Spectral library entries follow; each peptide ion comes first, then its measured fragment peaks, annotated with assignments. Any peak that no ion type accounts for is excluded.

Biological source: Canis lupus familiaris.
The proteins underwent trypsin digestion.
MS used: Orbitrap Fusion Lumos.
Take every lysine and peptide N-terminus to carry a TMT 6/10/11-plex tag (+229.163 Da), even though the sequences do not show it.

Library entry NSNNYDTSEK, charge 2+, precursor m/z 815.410
    230.170	100 <tag ion>
    344.212	28 <b1>
    376.275	34 <y1>
    505.319	18 <y2>
    659.332	29 <b4>
    693.399	23 <y4>
    937.421	57 <b6>
Estimated probability: 0.99

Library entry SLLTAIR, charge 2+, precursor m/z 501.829
    158.092	14 <y1-NH3>
    175.119	100 <y1>
    230.170	35 <tag ion>
    271.177	22 <y2-NH3>
    286.176	5 <LTA internal>
    288.203	6 <y2>
    317.202	21 <b1>
    342.214	9 <y3-NH3>
    359.240	5 <y3>
    402.292	10 <a2>
    430.286	43 <b2>
    443.262	5 <y4-NH3>
    460.288	11 <y4>
    492.824	14 <p-H2O++>
    515.376	5 <a3>
    543.371	55 <b3>
    573.373	17 <y5>
    616.424	7 <a4>
    626.408	35 <b4-H2O>
    644.419	95 <b4>
    686.457	16 <y6>
    697.445	26 <b5-H2O>
    715.456	92 <b5>
    828.538	11 <b6>
Estimated probability: 0.99

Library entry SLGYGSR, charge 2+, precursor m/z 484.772
    136.075	54 <imm Y>
    158.092	35 <y1-NH3>
    175.119	73 <y1>
    230.170	79 <tag ion>
    245.124	17 <y2-NH3>
    317.203	26 <b1>
    430.286	29 <b2>
    465.207	16 <y4-NH3>
    475.767	38 <p-H2O++>
    487.308	100 <b3>
    539.259	19 <y5>
    622.377	39 <a4>
    650.370	33 <b4>
    652.340	19 <y6>
    707.393	61 <b5>
    794.428	16 <b6>
Estimated probability: 0.99

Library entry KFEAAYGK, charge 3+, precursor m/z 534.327
    136.075	10 <imm Y>
    230.170	62 <tag ion>
    294.218	12 <b1++>
    376.276	20 <y1>
    433.298	57 <y2>
    587.429	8 <b1>
    596.361	47 <y3>
    667.399	31 <y4>
    706.502	21 <a2>
    734.496	11 <b2>
    738.435	41 <y5>
    835.546	40 <a3>
    863.540	100 <b3>
    867.479	15 <y6>
    906.581	34 <a4>
    934.577	58 <b4>
    977.620	25 <a5>
    1005.615	67 <b5>
    1014.548	24 <y7>
    1140.683	14 <a6>
    1168.676	21 <b6>
    1225.705	6 <b7>
Estimated probability: 0.99